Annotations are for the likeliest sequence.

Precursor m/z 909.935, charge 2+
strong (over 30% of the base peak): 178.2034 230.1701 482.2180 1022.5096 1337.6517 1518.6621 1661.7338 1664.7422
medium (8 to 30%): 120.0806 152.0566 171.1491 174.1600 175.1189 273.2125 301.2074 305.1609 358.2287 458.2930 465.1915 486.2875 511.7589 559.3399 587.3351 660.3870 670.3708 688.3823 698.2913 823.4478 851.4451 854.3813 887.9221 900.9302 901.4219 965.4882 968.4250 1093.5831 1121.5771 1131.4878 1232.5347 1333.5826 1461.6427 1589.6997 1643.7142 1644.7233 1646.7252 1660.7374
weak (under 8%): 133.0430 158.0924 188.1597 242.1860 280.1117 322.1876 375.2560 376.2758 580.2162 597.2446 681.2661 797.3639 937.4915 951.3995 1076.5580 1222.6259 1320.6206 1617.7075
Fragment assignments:
y1 +R 175.1189
y2 +F 322.1876
y3 +C[Carbamidomethyl] 482.2180
y4 +D 597.2446
y5 +T 698.2913
y6 +V 797.3639
y7 +G 854.3813
y8 +N 968.4250
y9 +Y 1131.4878
y10 +T 1232.5347
y11 +T 1333.5826
y12 +Q 1461.6427
y13 +G 1518.6621
b1 +[TMT6plex]-A 301.2074
b2 +G 358.2287
b3 +Q 486.2875
b4 +T 587.3351
b5 +T 688.3823
b6 +Y 851.4451
b7 +N 965.4882
b8 +G 1022.5096
b9 +V 1121.5771
b10 +T 1222.6259
b11 +D 1337.6517
y1-NH3 158.0924
y2-NH3 305.1609
y3-NH3 465.1915
y4-NH3 580.2162
y5-NH3 681.2661
y8-NH3 951.3995
b5-H2O 670.3708
b11-NH3 1320.6206
a1 273.2125
a3 458.2930
a4 559.3399
a5 660.3870
a6 823.4478
a7 937.4915
a9 1093.5831
p-H2O^2+ 900.9302
p-NH3^2+ 901.4219
F immonium 120.0806
C(cam) immonium 133.0430
whole tag 230.1701
Hits:
1. [TMT6plex]-AGQTTYNGVTDC[Carbamidomethyl]FR - 0.99
Modified residues: a TMT 6/10/11-plex tag on the N-terminus and carbamidomethylation on C12 | Formula: C74[13C]4H120N21[15N]O26S | Calculated monoisotopic mass: 1817.8569 Da | Explained intensity: 70% | Cleavages seen: 13 of 13 | Neutral mass: 1817.855 Da | Residues the ladder does not order: none

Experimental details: The analysed material came from Mus musculus. Recorded for this sample: run type: fraction series; material: liver; genotype: Hlcs floxed; time: 24 h fasted; tmt mix: eGFP-injected control and iCre-injected Hlcs liver knockout; fraction: 18. Cleaved with trypsin. Measured on Orbitrap Fusion Lumos (HCD).